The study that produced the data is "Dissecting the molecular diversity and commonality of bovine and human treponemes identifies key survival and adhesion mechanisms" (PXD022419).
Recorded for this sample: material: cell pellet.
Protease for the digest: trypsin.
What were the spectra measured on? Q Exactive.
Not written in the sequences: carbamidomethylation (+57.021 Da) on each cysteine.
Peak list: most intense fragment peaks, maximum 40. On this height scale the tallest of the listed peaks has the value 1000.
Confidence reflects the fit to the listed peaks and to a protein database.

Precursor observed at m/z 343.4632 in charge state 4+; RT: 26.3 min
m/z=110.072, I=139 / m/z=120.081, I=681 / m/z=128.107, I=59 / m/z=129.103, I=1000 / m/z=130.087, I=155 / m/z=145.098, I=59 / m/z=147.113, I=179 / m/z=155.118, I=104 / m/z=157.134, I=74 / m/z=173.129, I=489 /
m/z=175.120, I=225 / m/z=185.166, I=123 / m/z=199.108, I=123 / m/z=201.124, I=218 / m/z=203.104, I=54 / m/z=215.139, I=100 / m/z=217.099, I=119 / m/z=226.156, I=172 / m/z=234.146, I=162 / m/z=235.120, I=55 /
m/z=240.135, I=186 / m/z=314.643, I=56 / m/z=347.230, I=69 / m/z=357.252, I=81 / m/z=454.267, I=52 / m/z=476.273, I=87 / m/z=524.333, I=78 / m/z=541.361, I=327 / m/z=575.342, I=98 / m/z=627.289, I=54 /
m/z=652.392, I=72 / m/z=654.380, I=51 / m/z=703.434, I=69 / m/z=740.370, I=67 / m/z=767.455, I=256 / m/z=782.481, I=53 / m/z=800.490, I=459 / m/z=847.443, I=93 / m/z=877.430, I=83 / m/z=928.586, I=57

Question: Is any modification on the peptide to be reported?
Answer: No, there is none to report.

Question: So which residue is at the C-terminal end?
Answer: K (lysine).

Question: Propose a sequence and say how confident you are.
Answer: TVIEKPKVELSK
Assignment confidence: secure

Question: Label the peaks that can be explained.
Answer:
147.113  y1
234.146  y2
347.230  y3
476.273  y4
575.342  y5
703.434  y6
800.490  y7
928.586  y8
201.124  b2
129.103  y1-H2O
130.087  y1-NH3
782.481  y7-H2O
173.129  a2
454.267  PKVE internal
654.380  PKVELS internal

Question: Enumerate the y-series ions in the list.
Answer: y1, y2, y3, y4, y5, y6, y7 and y8.

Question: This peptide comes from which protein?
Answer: Electron transfer flavoprotein subunit alpha (HMPREF9195_00090, A0AA87NNY1, Treponema medium), residues 209 to 220.

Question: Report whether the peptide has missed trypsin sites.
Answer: No cut occurred after K7, so the count is 1.

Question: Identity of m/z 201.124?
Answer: The signal at m/z 201.124 corresponds to b2, namely the first 2 residues (TV), charge 1+.